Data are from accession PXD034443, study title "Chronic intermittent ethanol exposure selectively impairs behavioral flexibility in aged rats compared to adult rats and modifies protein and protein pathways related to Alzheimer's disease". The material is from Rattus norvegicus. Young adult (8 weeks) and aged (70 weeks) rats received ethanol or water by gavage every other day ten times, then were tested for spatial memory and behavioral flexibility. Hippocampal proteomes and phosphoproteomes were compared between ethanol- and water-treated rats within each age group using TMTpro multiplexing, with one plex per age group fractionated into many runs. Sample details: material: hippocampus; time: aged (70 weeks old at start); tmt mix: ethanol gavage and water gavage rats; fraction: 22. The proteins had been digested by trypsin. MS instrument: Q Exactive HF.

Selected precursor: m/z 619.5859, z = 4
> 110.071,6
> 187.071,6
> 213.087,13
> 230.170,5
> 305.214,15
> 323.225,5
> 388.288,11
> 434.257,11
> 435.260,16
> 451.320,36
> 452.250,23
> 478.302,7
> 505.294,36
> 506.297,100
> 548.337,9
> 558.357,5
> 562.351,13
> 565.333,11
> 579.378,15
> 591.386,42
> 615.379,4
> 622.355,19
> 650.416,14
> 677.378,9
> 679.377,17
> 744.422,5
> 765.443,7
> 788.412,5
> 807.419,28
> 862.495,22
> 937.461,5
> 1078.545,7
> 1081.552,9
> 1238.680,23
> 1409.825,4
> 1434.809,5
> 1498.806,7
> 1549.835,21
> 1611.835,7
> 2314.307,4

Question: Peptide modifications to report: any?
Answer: Yes, it has a TMTpro tag on the N-terminus, oxidation on M1, a TMTpro tag on K8 and a TMTpro tag on K14.

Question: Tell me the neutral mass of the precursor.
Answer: 2474.314 Da, from (m/z − 1.00728) × 4.

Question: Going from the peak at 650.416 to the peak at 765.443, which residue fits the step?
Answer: The gap comes to 115.027. The residue that fits is aspartate (D), residue mass 115.027.

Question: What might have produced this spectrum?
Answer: [+304.2071]-M[+15.9949]LGGEEEK[+304.2071]DPDAQK[+304.2071]
Est. probability: 0.99

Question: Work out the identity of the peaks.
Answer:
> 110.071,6 [?]
> 187.071,6 [?]
> 213.087,13 [?]
> 230.170,5 [?]
> 305.214,15 [tag ion]
> 323.225,5 [?]
> 388.288,11 [?]
> 434.257,11 [?]
> 435.260,16 [?]
> 451.320,36 [y1]
> 452.250,23 [b1]
> 478.302,7 [?]
> 505.294,36 [?]
> 506.297,100 [?]
> 548.337,9 [?]
> 558.357,5 [b3-CH4SO]
> 562.351,13 [y2-NH3]
> 565.333,11 [b2]
> 579.378,15 [y2]
> 591.386,42 [?]
> 615.379,4 [b4-CH4SO]
> 622.355,19 [b3]
> 650.416,14 [y3]
> 677.378,9 [internal EK[+304.2071]D]
> 679.377,17 [b4]
> 744.422,5 [b5-CH4SO]
> 765.443,7 [y4]
> 788.412,5 [?]
> 807.419,28 [b9²⁺]
> 862.495,22 [y5]
> 937.461,5 [b6]
> 1078.545,7 [?]
> 1081.552,9 [?]
> 1238.680,23 [?]
> 1409.825,4 [y7]
> 1434.809,5 [b8-CH4SO]
> 1498.806,7 [b8]
> 1549.835,21 [b9-CH4SO]
> 1611.835,7 [?]
> 2314.307,4 [?]

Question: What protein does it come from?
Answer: Complexin-2 (Cplx2, P84087), residues 19 to 32.

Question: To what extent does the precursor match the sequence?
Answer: Using the theoretical m/z of 619.5859, one obtains an error of 0.0 ppm.